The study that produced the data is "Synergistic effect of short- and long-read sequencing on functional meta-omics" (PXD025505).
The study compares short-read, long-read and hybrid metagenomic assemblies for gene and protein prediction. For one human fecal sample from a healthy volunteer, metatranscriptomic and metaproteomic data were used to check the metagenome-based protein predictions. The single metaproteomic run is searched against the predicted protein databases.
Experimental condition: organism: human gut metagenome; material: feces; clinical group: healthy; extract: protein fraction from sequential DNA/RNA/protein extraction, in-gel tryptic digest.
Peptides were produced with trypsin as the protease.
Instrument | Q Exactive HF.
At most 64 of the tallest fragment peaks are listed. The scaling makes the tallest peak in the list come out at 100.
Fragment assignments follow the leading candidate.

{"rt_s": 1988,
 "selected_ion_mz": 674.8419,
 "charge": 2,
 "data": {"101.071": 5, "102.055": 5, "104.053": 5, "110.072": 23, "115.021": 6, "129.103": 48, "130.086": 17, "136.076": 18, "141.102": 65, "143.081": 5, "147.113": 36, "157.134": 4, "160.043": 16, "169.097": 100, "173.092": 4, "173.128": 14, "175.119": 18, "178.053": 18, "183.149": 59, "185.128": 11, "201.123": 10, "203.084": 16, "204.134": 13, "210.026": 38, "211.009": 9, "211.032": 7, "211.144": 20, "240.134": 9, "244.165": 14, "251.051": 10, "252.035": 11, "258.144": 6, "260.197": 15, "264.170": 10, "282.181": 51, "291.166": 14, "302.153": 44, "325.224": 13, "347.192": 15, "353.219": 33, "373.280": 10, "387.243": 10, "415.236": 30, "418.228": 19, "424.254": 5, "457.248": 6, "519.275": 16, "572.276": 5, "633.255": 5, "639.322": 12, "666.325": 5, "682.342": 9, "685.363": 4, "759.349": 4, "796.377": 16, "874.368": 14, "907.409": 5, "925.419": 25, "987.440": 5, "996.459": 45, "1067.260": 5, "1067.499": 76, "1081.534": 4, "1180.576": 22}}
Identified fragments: {"y1 +K": 147.113, "y3 +AE": 347.192, "y4 +A": 418.228, "y5 +T": 519.275, "y6 +Y": 682.342, "y7 +N": 796.377, "y8 +E": 925.419, "y9 +A": 996.459, "y10 +A": 1067.499, "y11 +I": 1180.576, "y12 2+ +P": 639.322, "b2 +AP": 169.097, "b3 +I": 282.181, "b4 +A": 353.219, "b5 +A": 424.254, "y1-H2O": 129.103, "y1-NH3": 130.086, "y2-H2O": 258.144, "y8-H2O": 907.409, "b3-H2O": 264.170, "a2": 141.102, "a4": 325.224, "precursor-NH3 2+": 666.325, "internal-AA": 143.081, "internal-IA-CO": 157.134, "internal-TA": 173.092, "internal-PI-CO": 183.149, "internal-IA": 185.128, "internal-PI": 211.144, "Imm-E": 102.055, "Imm-Y": 136.076}
Putative peptide: APIAAENYTAAEK
Estimated confidence: high
Precursor error: +1.6 ppm | Share of listed intensity explained: 65% | Cleavages seen: 11 of 12 | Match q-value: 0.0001